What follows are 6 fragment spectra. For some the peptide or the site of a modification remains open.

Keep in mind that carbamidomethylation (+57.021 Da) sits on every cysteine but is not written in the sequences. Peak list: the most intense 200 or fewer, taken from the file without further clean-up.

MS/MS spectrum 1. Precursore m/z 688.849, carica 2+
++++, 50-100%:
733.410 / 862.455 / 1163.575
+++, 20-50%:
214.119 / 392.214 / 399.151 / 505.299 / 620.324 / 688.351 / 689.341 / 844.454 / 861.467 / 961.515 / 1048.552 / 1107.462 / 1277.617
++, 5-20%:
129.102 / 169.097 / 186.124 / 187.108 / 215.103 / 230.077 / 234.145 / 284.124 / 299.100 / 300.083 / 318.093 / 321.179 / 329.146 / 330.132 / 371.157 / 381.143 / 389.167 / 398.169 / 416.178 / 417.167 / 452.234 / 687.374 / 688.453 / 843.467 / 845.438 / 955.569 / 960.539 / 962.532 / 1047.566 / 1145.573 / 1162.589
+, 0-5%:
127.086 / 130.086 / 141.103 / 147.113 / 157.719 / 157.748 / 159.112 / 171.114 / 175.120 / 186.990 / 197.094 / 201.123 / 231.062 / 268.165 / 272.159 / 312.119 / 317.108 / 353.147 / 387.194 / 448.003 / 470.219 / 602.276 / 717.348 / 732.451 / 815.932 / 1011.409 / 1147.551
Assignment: VNDSVQ[+0.9840]LDIASSK
Estimated confidence: moderate
Not ruled out: VN[+0.9840]DSVQLDIASSK, very weak
The fragments leave the site open.
Organism: Trichoplusia ni
Peak labels, taking the likeliest candidate:
y1-H2O: 129.102
y1-NH3: 130.086
y1: 147.113
internal-SV-CO: 159.112
internal-SV-H2O: 169.097
a2: 186.124
internal-SV: 187.108
b2-NH3: 197.094
b2: 214.119
internal-ND: 230.077
y2: 234.145
internal-IAS: 272.159
internal-NDS-H2O: 299.100
b3-NH3: 312.119
internal-NDS: 317.108
y3: 321.179
b3: 329.146
y4: 392.214
b4-H2O: 398.169
b4-NH3: 399.151
b4: 416.178
y5: 505.299
y6: 620.324
y7: 733.410
y8: 862.455
y9: 961.515
y10: 1048.552
y11-H2O: 1145.573
y11: 1163.575
y12: 1277.617

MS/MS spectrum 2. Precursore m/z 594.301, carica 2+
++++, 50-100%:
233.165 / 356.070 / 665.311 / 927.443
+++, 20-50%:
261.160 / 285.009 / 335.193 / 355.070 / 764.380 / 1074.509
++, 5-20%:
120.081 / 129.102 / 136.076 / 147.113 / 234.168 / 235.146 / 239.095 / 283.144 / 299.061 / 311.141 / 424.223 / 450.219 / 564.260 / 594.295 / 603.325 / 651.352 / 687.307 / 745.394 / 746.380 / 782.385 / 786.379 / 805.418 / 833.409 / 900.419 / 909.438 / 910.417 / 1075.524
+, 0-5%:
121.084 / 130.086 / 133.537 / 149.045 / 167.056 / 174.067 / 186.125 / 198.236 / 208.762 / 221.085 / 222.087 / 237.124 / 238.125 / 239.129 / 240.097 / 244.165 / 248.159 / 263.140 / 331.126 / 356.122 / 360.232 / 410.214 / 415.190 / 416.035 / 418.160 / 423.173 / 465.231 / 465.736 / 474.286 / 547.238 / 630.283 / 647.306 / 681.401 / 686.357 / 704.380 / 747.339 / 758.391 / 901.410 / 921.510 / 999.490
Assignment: IFYVTNN[+0.9840]STK
Estimated confidence: very strong
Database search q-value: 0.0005
Peak labels:
immonium F: 120.081
immonium F isotope: 121.084
y1-H2O: 129.102
y1-NH3: 130.086
immonium Y: 136.076
y1: 147.113
a2: 233.165
a2 isotope: 234.168
internal-YV-CO: 235.146
y2: 248.159
b2: 261.160
internal-YV: 263.140
internal-FY-CO: 283.144
internal-FY: 311.141
internal-TNN[+0.9840]: 331.126
y3: 335.193
internal-TNN[+0.9840]S: 418.160
b3: 424.223
y4: 450.219
y5-NH3: 547.238
y5: 564.260
y6-H2O: 647.306
y6: 665.311
y7: 764.380
y8-H2O: 909.438
y8-NH3: 910.417
y8: 927.443
y9: 1074.509

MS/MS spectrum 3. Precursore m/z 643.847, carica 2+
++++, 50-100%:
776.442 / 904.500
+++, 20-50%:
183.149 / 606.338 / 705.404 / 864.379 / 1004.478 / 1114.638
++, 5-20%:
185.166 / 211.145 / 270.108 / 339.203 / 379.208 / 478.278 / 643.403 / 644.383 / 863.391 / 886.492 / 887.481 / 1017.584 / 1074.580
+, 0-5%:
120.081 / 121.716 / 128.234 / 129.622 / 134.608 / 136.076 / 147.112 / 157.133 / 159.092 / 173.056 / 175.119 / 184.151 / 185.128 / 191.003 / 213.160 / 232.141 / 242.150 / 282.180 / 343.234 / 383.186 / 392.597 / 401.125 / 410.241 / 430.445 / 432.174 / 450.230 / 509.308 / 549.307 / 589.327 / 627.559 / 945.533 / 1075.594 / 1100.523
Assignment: [+43.0058]-EPIQAVQVFGR
Estimated confidence: strong
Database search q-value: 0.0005
Peak labels:
immonium F: 120.081
b1: 173.056
y1: 175.119
internal-PI-CO: 183.149
internal-PI-CO isotope: 184.151
internal-PI: 211.145
y2: 232.141
internal-IQ: 242.150
b2: 270.108
internal-PIQ: 339.203
y3: 379.208
internal-PIQA: 410.241
y4: 478.278
internal-PIQAV: 509.308
y10-NH3++: 549.307
y5: 606.338
y6: 705.404
y7: 776.442
y8-NH3: 887.481
y8: 904.500
y9: 1017.584
y10: 1114.638

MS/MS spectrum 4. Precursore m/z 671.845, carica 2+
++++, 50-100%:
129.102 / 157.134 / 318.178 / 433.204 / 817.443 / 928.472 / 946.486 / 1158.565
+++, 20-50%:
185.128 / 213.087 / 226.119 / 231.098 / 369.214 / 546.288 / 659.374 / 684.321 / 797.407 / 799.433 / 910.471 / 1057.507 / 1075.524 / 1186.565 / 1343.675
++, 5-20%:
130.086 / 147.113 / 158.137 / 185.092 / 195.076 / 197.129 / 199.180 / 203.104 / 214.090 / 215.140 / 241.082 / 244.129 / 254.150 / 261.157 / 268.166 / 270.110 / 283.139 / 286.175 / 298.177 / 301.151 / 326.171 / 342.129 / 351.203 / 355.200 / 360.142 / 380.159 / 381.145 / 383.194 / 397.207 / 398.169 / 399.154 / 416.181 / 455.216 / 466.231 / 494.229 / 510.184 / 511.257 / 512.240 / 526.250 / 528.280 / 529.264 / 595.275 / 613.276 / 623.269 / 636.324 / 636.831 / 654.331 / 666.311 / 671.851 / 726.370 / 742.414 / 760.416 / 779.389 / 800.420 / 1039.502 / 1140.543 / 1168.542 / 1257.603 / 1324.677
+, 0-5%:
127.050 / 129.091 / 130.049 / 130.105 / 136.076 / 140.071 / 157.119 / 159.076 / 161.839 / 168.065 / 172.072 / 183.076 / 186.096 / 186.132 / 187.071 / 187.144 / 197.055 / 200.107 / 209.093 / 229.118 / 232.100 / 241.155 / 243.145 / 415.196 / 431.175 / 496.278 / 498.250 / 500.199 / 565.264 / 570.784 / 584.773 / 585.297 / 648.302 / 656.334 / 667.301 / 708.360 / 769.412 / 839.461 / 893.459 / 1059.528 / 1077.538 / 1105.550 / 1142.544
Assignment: ALTEE[-18.0106]GTLLDGNK
Estimated confidence: weak
Not ruled out: ALTE[-18.0106]EGTLLDGNK, very weak
The fragments leave the site open.
Organism: Trichoplusia ni
Peak labels, taking the likeliest candidate:
y1-H2O: 129.102
y1-NH3: 130.086
y1-H2O isotope: 130.105
y1: 147.113
a2: 157.134
a2 isotope: 158.137
internal-GT: 159.076
internal-GN: 172.072
b2: 185.128
b2 isotope: 186.132
internal-LT-CO: 187.144
internal-LT-H2O: 197.129
internal-TE-CO: 203.104
internal-EE[-18.0106]-CO: 213.087
internal-EE[-18.0106]-CO isotope: 214.090
internal-LT: 215.140
internal-LD: 229.118
internal-TE: 231.098
internal-TE isotope: 232.100
internal-EE[-18.0106]: 241.082
y2-H2O: 243.145
y2-NH3: 244.129
y2: 261.157
b3-H2O: 268.166
internal-E[-18.0106]GT: 270.110
b3: 286.175
y3-NH3: 301.151
y3: 318.178
internal-TEE[-18.0106]: 342.129
internal-E[-18.0106]GTL: 383.194
b4-H2O: 397.207
internal-TEE[-18.0106]G: 399.154
y4-H2O: 415.196
y4-NH3: 416.181
y4: 433.204
internal-LTEE[-18.0106]: 455.216
b5: 526.250
y5-H2O: 528.280
y10++: 529.264
y5: 546.288
b6-H2O: 565.264
y11-H2O++: 570.784
y12++: 636.324
y12++ isotope: 636.831
y6: 659.374
b7-H2O: 666.311
parent++: 671.851
b7: 684.321
y7-H2O: 742.414
y7: 760.416
a8: 769.412
b8-H2O: 779.389
b8: 797.407
y8-H2O: 799.433
y8-NH3: 800.420
y8: 817.443
y9: 928.472
y10-H2O: 1039.502
y10: 1057.507
y11-H2O: 1140.543
y11: 1158.565

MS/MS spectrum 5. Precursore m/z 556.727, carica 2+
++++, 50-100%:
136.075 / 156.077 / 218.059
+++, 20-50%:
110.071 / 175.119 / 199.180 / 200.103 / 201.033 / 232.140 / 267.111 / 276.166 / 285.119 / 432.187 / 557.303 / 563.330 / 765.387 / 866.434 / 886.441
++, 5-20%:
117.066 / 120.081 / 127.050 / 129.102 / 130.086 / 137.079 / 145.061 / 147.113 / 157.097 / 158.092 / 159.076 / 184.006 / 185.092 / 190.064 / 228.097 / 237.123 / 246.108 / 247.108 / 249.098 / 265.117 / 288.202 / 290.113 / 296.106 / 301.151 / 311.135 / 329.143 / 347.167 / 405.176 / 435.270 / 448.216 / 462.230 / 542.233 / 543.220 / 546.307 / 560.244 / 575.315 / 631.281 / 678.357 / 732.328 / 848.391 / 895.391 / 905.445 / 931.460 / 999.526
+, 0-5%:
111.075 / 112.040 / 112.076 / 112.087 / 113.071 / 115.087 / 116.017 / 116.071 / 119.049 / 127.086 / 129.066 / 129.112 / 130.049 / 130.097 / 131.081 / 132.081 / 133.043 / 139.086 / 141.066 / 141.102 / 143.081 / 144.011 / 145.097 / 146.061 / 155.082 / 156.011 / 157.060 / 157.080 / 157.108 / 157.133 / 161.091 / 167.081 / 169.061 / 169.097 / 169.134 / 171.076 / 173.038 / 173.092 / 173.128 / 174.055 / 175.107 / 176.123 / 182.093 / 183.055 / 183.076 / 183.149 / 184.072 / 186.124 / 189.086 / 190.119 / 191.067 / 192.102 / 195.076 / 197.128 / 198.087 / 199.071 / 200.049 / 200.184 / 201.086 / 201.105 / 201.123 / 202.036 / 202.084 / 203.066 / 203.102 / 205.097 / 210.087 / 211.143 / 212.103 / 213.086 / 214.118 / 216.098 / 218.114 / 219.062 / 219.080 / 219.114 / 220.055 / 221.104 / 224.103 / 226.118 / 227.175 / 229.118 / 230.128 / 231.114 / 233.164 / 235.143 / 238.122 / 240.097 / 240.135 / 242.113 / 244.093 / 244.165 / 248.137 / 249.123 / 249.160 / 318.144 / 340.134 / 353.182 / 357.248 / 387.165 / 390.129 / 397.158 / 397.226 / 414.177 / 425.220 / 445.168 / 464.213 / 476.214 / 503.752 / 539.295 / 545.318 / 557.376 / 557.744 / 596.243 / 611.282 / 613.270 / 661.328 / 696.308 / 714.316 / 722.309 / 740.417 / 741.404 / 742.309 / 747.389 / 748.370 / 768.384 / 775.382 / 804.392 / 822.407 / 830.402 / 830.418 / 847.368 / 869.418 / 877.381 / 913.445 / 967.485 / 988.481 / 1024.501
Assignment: GCYTAQFEH
Estimated confidence: very strong
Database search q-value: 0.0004
Peak labels:
immonium H: 110.071
immonium H isotope: 111.075
immonium F: 120.081
immonium C(cam): 133.043
immonium Y: 136.075
immonium Y isotope: 137.079
y1: 156.077
y1 isotope: 157.080
a2: 190.064
a2 isotope: 191.067
b2-H2O: 200.049
b2: 218.059
b2 isotope: 219.062
y2-H2O: 267.111
y2: 285.119
internal-TAQ: 301.151
internal-AQF: 347.167
internal-QFE-H2O: 387.165
internal-QFE: 405.176
y3-H2O: 414.177
y3: 432.187
internal-TAQF: 448.216
internal-YTAQ: 464.213
internal-AQFE: 476.214
y4-H2O: 542.233
y4-NH3: 543.220
y4: 560.244
y5-H2O: 613.270
y5: 631.281
y6-H2O: 714.316
y6: 732.328
y7-H2O: 877.381
y7: 895.391

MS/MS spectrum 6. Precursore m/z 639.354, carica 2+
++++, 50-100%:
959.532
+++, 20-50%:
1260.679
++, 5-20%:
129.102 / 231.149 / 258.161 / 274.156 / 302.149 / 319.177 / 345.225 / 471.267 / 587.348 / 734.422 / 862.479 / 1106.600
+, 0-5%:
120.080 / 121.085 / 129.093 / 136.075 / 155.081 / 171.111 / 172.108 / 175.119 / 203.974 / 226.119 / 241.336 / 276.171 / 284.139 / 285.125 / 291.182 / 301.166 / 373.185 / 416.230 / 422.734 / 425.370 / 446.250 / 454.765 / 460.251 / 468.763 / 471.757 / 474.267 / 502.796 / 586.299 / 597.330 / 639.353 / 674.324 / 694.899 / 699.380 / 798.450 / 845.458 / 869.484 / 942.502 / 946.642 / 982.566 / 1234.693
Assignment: [+43.0058]-KFPQFLEGIR
Estimated confidence: strong
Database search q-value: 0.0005; Organism: Trichoplusia ni
Peak labels:
immonium F: 120.080
internal-GI: 171.111
b1: 172.108
y1: 175.119
internal-PQ: 226.119
a2: 291.182
b2-H2O: 301.166
b2-NH3: 302.149
b2: 319.177
y3: 345.225
internal-FPQ: 373.185
b3: 416.230
y7-H2O++: 422.734
y8-H2O++: 471.267
y8-NH3++: 471.757
y4: 474.267
y5: 587.348
parent++: 639.353
y6: 734.422
y7-NH3: 845.458
y7: 862.479
y8-NH3: 942.502
y8: 959.532
y9: 1106.600

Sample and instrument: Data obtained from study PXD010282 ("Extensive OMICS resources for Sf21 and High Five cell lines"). The study covers Spodoptera frugiperda and Trichoplusia ni. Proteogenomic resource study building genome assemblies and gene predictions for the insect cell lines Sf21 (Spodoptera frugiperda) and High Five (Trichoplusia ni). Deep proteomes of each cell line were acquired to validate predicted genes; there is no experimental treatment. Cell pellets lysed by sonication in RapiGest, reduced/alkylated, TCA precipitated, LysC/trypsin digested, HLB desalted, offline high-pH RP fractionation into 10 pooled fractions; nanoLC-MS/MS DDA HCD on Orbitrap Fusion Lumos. The proteins were cleaved with trypsin. Fragment peaks have been charge-reduced to 1+ wherever their charge could be determined.